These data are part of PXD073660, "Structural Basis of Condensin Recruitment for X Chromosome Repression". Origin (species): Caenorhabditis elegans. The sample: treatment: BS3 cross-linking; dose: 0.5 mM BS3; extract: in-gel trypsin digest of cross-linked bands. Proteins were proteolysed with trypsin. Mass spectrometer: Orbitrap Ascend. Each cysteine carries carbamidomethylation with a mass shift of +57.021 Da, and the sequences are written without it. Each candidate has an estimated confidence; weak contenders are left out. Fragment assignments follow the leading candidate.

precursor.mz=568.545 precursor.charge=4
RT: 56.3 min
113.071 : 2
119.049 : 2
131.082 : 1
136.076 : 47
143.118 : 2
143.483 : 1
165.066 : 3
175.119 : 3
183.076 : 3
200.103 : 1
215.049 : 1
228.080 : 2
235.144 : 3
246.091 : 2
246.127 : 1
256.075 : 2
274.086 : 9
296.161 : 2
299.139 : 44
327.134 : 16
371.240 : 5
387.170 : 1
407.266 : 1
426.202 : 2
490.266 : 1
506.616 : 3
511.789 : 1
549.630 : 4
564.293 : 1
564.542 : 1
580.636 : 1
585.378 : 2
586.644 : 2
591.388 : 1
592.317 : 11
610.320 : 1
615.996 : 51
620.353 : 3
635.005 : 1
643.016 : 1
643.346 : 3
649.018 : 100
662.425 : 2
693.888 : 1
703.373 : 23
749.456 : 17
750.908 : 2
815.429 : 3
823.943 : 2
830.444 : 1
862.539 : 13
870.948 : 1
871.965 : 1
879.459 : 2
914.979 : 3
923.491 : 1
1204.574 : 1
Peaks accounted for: 175.119 [y1 +R], 585.378 [y5], 371.240 [y6^2 +R], 506.616 [y12^3], 823.943 [y13^2 +E], 549.630 [y13^3], 592.317 [y14^3 +Q], 923.491 [y15^2 +A], 615.996 [y15^3], 649.018 [y16^3 +V], 703.373 [y17^3 +Y], 327.134 [b2 +YY], 426.202 [b3 +V], 620.353 [y10-NH3^2], 693.888 [y11-NH3^2], 750.908 [y12-NH3^2], 815.429 [y13-NH3^2], 879.459 [y14-NH3^2], 914.979 [y15-NH3^2], 299.139 [a2], 564.293 [prec-NH3^4], 200.103 [internal-AQ], 136.076 [imm(Y)], 564.542 [prec-NH3^4 M+1]
Leading candidate: YYVAQENFPFRDRIPSLR
Certainty: very strong
Modifications: none; Bonds covered: 9 of 17; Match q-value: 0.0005; Taxon: Caenorhabditis elegans; Precursor neutral mass: 2270.151 Da; Order taken from the database: N7-D12, I14-L17